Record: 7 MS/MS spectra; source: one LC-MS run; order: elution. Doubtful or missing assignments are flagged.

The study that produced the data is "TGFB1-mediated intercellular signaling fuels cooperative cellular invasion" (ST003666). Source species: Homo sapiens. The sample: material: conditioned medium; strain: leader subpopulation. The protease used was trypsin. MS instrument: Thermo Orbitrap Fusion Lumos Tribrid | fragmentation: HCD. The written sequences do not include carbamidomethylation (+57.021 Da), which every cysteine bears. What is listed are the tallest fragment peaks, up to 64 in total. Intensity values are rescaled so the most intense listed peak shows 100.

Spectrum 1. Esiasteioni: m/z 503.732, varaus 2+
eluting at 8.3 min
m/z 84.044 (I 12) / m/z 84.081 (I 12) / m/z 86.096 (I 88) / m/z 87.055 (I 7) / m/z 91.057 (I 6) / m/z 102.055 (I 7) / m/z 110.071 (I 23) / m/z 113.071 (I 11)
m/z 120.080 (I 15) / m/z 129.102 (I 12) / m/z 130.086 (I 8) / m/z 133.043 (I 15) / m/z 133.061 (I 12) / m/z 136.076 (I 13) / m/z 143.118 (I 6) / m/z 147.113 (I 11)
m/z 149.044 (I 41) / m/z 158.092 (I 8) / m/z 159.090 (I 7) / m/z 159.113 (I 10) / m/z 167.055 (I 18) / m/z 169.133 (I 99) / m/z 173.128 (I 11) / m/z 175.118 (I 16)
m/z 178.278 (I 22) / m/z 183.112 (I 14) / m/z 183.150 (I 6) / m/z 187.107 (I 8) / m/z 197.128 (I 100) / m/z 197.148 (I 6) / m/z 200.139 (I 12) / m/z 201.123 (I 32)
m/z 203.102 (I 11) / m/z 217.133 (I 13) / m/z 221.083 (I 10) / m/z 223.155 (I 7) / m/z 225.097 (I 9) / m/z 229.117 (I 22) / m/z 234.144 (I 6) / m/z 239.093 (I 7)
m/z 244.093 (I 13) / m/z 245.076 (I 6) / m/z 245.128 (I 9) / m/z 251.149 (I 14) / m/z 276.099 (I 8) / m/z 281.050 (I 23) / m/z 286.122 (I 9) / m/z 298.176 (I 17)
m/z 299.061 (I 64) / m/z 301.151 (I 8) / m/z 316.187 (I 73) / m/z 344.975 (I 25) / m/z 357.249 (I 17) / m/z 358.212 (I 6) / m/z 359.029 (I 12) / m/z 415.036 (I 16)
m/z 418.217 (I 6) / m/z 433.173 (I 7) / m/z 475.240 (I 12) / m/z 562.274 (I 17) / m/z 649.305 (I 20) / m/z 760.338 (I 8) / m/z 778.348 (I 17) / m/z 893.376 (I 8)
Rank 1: LDESSGGWR
Conf.: near certain, 98%
PTMs: none
Molecular formula: C42H63N13O16
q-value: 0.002
Peak assignments: 86.096 [immonium L/I] | 201.123 [a2] | 229.117 [b2] | 649.305 [y6] | 562.274 [y5] | 778.348 [y7] | 175.118 [y1] | 84.044 [immonium E-H2O] | 475.240 [y4] | 893.376 [y8] | 158.092 [y1-NH3] | 760.338 [y7-H2O] | 159.090 [immonium W] | 102.055 [immonium E] | 418.217 [y3]

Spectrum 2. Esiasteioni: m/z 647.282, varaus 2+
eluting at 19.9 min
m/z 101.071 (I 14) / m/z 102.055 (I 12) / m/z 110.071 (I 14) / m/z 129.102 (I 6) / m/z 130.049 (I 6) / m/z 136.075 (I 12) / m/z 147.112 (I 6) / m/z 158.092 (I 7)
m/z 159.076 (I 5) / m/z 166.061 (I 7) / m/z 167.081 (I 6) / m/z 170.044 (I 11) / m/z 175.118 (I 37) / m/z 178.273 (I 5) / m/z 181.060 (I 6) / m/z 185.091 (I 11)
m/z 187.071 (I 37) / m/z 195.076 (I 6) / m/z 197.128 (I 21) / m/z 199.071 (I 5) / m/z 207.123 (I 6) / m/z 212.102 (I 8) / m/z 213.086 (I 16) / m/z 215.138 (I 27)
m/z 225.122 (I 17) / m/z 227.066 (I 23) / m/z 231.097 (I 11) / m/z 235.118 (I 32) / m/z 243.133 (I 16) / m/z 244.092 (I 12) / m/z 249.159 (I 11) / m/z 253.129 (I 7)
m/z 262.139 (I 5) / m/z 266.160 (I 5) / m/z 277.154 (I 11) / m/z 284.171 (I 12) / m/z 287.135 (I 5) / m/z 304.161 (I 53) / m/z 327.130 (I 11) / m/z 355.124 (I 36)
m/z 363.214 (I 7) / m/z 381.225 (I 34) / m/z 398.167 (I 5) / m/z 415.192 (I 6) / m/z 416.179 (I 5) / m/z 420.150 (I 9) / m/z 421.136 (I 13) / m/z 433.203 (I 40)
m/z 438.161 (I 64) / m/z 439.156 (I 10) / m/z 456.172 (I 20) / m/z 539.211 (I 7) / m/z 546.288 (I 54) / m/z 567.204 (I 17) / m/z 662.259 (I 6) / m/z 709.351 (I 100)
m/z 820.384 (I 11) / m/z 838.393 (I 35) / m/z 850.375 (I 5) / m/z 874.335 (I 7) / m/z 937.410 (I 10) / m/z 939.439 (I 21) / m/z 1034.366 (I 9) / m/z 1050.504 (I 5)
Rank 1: ED[Dehydrated]QTEYLEER
Conf.: likely, 80%
Runners-up: E[Dehydrated]DQTEYLEER (long shot, 10%)
Localization is not certain.
Peak assignments for the leading candidate: 709.351 [y5] | 438.161 [b4-H2O] | 546.288 [y4] | 304.161 [y2] | 433.203 [y3] | 175.118 [y1] | 355.124 [b3] | 838.393 [y6] | 215.138 [LE-CO internal] | 227.066 [b2] | 939.439 [y7] | 456.172 [b4] | 567.204 [b5-H2O] | 225.122 [LE-H2O internal] | 213.086 [TE-H2O internal] | 243.133 [LE internal] | 101.071 [immonium Q] | 136.075 [immonium Y] | 102.055 [a1] | 820.384 [y6-H2O] | 249.159 [YL-CO internal] | 231.097 [TE internal] | 277.154 [YL internal] | 327.130 [a3] | 158.092 [y1-NH3] | 415.192 [y3-H2O] | 199.071 [a2] | 287.135 [y2-NH3] | 416.179 [y3-NH3]

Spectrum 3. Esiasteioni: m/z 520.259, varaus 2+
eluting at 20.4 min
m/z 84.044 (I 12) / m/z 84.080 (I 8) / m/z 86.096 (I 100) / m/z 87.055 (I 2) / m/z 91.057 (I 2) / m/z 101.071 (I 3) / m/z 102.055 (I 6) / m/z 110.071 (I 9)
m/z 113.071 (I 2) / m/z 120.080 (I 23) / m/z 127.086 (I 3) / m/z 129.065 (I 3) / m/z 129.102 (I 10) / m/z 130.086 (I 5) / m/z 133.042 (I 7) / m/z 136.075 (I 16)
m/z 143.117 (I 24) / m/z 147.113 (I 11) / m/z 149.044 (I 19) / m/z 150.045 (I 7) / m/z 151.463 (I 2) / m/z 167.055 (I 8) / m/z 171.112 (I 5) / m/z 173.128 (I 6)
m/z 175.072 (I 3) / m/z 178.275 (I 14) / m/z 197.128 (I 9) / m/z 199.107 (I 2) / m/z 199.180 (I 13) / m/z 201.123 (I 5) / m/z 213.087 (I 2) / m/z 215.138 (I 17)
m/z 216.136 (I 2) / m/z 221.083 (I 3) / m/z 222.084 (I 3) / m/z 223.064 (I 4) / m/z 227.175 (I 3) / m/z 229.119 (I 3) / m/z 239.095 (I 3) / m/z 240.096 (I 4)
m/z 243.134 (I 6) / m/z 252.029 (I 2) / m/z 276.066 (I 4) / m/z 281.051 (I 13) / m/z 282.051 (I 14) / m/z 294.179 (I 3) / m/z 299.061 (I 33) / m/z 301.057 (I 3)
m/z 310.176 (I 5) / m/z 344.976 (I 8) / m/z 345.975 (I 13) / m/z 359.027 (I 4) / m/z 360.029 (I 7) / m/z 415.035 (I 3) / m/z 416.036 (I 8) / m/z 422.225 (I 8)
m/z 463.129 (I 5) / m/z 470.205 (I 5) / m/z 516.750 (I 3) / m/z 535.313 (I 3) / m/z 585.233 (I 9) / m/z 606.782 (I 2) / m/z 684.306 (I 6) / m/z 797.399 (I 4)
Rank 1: ELLVDCYK
Conf.: very likely, 90%
PTMs: only the fixed ones
Molecular formula: C46H74N10O15S
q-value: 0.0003
Peak assignments: 86.096 [immonium L/I] | 215.138 [a2] | 136.075 [immonium Y] | 84.044 [immonium E-H2O] | 147.113 [y1] | 129.102 [y1-H2O] | 585.233 [y4] | 84.080 [immonium K-NH3] | 133.042 [immonium C(cam)] | 684.306 [y5] | 243.134 [b2] | 102.055 [a1] | 130.086 [y1-NH3] | 470.205 [y3] | 310.176 [y2]

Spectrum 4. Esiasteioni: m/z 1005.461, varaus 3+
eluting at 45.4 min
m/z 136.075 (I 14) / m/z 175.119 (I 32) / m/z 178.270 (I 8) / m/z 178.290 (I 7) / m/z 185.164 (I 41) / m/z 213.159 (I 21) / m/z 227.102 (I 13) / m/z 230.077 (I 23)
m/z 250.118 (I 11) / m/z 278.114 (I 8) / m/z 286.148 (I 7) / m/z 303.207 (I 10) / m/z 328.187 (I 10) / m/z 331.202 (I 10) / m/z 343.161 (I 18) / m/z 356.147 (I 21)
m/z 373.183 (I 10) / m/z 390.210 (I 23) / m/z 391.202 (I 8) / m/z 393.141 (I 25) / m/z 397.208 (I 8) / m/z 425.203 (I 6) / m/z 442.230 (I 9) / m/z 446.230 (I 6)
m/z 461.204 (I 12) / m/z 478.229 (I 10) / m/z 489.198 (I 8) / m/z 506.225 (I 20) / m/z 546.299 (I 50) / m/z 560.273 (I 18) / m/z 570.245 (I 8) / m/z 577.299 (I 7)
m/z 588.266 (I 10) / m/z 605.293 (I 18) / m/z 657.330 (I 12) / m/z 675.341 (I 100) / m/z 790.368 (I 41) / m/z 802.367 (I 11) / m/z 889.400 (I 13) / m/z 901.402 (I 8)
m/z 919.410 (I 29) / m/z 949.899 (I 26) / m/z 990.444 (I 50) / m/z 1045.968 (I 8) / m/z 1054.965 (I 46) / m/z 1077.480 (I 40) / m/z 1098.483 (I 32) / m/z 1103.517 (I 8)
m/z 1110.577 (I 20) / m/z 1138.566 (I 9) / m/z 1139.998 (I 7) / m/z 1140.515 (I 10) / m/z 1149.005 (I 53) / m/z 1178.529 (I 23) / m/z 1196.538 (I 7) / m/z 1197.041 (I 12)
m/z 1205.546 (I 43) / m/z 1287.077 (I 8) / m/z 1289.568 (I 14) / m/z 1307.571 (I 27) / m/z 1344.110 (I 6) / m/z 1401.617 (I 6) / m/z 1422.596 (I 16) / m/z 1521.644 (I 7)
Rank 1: VLDNYLTSPLPEEVDETSAEDEGVSQR + a sodium ion in place of a proton (+21.982 Da) (site open)
Conf.: very likely, 90%
Peak assignments: 675.341 [y6] | 1149.005 [y21++] | 546.299 [y5] | 990.444 [y9] | 1054.965 [y19++] | 1205.546 [y22++] | 790.368 [y7] | 185.164 [a2] | 1077.480 [y10] | 1098.483 [y20++] | 175.119 [y1] | 919.410 [y8] | 1307.571 [y12] | 949.899 [y17++] | 393.141 [DNY internal] | 230.077 [DN internal] | 390.210 [y3] | 1178.529 [y11] | 213.159 [b2] | 506.225 [LDNY internal] | 605.293 [b5] | 343.161 [LDN internal] | 1422.596 [y13] | 136.075 [immonium Y] | 1289.568 [y12-H2O] | 657.330 [y6-H2O] | 1197.041 [y22-NH3++] | 250.118 [NY-CO internal] | 328.187 [b3] | 373.183 [y3-NH3] | 588.266 [b5-NH3] | 442.230 [b4] | 278.114 [NY internal] | 1045.968 [y19-H2O++] | 1287.077 [y23++] | 901.402 [y8-H2O] | 577.299 [a5] | 1139.998 [y21-H2O++] | 1196.538 [y22-H2O++] | 286.148 [y2-NH3] | 1401.617 [y25++] | 1344.110 [y24++] | 425.203 [b4-NH3]

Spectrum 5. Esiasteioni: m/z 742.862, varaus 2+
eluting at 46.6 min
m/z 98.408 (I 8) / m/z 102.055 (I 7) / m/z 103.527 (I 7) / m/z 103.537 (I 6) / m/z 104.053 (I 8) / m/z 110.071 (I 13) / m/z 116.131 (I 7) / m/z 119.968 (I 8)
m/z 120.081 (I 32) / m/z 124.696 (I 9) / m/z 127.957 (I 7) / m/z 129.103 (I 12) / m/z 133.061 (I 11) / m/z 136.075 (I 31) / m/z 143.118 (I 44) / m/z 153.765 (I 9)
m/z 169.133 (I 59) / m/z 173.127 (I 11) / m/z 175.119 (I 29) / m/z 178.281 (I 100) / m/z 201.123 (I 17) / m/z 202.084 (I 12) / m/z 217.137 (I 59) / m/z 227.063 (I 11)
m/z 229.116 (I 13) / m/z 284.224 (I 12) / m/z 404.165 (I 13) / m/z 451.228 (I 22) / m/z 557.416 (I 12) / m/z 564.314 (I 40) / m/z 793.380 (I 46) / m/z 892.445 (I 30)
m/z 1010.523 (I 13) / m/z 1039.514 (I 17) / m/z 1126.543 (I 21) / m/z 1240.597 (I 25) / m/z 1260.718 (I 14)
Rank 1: IMNSFVNDIFER
Conf.: near certain, 99%
PTMs: none
Molecular formula: C66H101N17O20S
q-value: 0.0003
Peak assignments: 217.137 [a2] | 793.380 [y6] | 564.314 [y4] | 120.081 [immonium F] | 892.445 [y7] | 175.119 [y1] | 1240.597 [y10] | 451.228 [y3] | 1126.543 [y9] | 1039.514 [y8] | 201.123 [DI-CO internal] | 229.116 [DI internal] | 202.084 [NS internal] | 104.053 [immonium M] | 102.055 [immonium E]

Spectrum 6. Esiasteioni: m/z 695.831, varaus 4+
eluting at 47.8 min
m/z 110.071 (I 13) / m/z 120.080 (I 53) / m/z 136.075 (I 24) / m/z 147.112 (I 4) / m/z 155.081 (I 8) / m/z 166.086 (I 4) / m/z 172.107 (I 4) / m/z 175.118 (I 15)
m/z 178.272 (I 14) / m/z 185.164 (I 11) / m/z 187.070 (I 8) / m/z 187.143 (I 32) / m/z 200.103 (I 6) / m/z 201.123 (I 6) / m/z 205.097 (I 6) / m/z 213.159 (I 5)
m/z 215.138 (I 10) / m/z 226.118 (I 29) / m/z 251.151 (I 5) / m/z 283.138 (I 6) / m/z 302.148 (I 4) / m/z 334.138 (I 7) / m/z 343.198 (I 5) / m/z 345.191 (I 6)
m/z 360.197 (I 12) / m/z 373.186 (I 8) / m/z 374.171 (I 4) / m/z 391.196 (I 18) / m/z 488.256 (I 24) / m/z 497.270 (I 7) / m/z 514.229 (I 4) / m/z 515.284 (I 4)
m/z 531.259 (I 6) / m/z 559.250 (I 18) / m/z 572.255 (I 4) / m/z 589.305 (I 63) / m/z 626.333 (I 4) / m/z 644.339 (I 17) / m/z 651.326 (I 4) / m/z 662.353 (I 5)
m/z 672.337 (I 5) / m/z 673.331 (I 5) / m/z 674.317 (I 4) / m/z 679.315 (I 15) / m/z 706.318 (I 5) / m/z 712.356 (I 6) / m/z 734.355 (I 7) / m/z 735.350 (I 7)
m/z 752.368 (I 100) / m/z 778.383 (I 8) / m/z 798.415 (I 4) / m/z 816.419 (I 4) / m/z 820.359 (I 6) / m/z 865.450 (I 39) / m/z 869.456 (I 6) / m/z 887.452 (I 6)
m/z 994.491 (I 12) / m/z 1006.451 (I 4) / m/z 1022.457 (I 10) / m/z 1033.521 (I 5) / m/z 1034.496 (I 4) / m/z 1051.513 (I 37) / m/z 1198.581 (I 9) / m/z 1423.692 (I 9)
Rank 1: LHNQGEVEDIFFDSHSVNAHIPQF
Conf.: likely, 80%
Runners-up: something unlisted (long shot, 20%)
Peak assignments: 120.080 [immonium F] | 1051.513 [y18++] | 391.196 [y3] | 679.315 [b6] | 110.071 [immonium H] | 994.491 [y9-H2O] | 1022.457 [b9] | 778.383 [b7] | 373.186 [y3-H2O] | 251.151 [b2] | 166.086 [y1] | 374.171 [y3-NH3]

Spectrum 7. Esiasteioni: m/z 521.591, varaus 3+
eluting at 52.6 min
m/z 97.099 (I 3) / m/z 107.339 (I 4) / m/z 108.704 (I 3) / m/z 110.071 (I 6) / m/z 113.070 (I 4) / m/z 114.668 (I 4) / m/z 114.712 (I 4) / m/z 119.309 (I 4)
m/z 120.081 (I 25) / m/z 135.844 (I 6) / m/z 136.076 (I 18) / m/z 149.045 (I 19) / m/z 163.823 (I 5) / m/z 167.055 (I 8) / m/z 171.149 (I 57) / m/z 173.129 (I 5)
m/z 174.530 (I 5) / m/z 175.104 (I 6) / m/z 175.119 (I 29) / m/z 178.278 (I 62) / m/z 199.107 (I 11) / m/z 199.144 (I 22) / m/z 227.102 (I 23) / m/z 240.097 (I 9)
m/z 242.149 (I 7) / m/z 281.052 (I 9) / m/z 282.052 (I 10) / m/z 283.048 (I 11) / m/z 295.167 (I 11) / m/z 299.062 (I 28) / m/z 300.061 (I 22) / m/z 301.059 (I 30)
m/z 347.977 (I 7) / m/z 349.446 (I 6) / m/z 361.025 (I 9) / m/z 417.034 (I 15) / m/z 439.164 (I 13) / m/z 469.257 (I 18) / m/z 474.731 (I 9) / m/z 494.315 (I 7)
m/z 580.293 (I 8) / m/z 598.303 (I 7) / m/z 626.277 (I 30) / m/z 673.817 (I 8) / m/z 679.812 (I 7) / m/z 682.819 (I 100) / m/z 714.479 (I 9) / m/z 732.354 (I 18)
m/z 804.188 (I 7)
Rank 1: VVIGMDVAASEFFR, carrying a sodium ion in place of a proton (+21.982 Da) at an undetermined site
Conf.: toss-up, 40%
Runners-up: something unlisted (toss-up, 60%)
Peak assignments: 682.819 [y12++] | 171.149 [a2] | 626.277 [y11++] | 175.119 [y1] | 120.081 [immonium F] | 199.144 [b2] | 732.354 [y13++] | 469.257 [y3] | 474.731 [y8++] | 673.817 [y12-H2O++] | 242.149 [VAA internal]